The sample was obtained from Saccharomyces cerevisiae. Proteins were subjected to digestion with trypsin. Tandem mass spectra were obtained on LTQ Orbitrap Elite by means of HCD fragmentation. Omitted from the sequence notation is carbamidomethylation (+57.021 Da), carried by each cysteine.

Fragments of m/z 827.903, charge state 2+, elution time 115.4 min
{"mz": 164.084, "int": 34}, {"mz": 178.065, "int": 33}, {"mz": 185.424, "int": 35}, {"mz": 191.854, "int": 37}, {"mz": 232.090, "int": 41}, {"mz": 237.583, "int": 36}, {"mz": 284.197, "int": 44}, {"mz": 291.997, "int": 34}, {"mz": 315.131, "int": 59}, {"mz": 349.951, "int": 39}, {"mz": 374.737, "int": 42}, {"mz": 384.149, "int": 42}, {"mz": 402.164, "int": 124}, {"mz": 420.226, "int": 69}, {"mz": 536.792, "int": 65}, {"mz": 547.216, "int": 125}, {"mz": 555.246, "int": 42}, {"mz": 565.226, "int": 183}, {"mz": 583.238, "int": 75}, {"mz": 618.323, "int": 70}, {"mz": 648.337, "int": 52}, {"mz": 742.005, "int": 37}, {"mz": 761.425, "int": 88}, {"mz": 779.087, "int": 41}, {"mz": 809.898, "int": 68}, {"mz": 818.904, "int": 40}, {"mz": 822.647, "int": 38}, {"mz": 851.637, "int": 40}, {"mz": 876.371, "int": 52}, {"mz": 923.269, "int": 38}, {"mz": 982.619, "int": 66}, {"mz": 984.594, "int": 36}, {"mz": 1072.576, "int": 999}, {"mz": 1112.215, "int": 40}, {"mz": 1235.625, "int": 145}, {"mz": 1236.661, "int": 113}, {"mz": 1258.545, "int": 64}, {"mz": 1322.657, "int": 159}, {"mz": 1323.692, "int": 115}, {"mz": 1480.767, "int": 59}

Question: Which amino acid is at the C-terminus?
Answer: It is lysine (K).

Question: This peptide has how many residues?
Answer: 14 residues in total.

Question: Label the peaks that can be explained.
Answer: 420.226 -> y3, 648.337 -> y4, 761.425 -> y5, 1072.576 -> y8, 536.792 -> y8++, 1235.625 -> y9, 618.323 -> y9++, 1322.657 -> y10, 232.090 -> b3, 583.238 -> b6, 315.131 -> b4-H2O, 402.164 -> b5-H2O, 565.226 -> b6-H2O, 876.371 -> b9-H2O, 818.904 -> prec-H2O++

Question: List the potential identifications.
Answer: SSGTSYPDVLK[+100.0160]CLK
Certainty: firm, 98%
Alternative assignments: none found